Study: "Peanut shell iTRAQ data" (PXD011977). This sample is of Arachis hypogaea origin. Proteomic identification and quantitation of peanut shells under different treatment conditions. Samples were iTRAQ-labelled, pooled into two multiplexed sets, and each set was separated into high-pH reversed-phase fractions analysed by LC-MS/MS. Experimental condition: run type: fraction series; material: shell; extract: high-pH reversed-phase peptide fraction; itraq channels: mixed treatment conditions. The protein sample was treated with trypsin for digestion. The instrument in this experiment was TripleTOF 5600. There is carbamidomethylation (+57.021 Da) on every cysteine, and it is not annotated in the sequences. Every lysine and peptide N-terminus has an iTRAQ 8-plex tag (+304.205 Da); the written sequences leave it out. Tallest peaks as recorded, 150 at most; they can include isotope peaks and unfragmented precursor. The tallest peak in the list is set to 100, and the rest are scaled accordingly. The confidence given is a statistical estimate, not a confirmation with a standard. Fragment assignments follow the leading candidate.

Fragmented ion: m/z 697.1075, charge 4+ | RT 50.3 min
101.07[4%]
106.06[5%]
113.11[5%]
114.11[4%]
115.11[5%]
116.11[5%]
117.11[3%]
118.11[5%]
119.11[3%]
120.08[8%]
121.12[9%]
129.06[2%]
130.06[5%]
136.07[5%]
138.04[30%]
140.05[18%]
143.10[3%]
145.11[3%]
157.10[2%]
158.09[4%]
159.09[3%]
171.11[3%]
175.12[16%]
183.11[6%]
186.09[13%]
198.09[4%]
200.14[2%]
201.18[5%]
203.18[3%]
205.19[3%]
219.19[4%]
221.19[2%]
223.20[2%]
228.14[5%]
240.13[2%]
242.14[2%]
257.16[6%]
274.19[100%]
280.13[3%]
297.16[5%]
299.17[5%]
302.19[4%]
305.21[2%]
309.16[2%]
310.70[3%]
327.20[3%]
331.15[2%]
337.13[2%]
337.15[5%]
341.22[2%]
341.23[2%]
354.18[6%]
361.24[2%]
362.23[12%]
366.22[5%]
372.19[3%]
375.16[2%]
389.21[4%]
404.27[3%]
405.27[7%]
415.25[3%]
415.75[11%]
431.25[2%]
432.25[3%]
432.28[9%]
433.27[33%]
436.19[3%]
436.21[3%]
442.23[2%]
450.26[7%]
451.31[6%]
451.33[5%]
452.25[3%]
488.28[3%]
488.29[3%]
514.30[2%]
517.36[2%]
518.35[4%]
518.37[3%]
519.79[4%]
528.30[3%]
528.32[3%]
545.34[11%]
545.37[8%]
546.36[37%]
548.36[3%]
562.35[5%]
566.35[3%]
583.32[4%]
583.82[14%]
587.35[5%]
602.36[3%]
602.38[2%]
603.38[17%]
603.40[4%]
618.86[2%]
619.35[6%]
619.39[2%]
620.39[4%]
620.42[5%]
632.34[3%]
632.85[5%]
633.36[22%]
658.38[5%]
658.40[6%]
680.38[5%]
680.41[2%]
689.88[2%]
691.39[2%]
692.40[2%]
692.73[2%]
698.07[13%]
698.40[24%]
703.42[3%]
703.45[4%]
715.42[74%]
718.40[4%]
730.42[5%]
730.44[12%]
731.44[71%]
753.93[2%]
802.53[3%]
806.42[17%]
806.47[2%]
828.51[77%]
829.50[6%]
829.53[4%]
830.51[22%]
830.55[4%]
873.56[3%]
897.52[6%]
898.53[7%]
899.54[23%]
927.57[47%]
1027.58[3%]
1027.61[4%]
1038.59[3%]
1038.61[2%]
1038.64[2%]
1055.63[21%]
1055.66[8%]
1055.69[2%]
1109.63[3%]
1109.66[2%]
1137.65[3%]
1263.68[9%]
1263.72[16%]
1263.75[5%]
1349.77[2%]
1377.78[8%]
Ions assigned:
imm(Q)	101.07
tag reporter	113.11
tag reporter	114.11
tag reporter	115.11
tag reporter	116.11
tag reporter	117.11
tag reporter	118.11
tag reporter	119.11
tag reporter	121.12
imm(Y)	136.07
imm(W)	159.09
b1	362.23
b2-H2O	431.25
y1	451.31
b3	562.35
y2	566.35
y3	680.38
b4	691.39
b5	806.42
Possible peptides:
1. GSLEDPYNYLQSWTFNDK (0.90)
Molecular formula: C113[13C]14H185N29[15N]2O39
Error: +5.5 ppm
Explained intensity: 8%
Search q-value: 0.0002
Protein: Leucine-rich repeat-containing N-terminal plant-type domain-containing protein (Ahy_A02g009930, A0A445EIJ6)
Location: 158-175
Observed mass: 2784.401 Da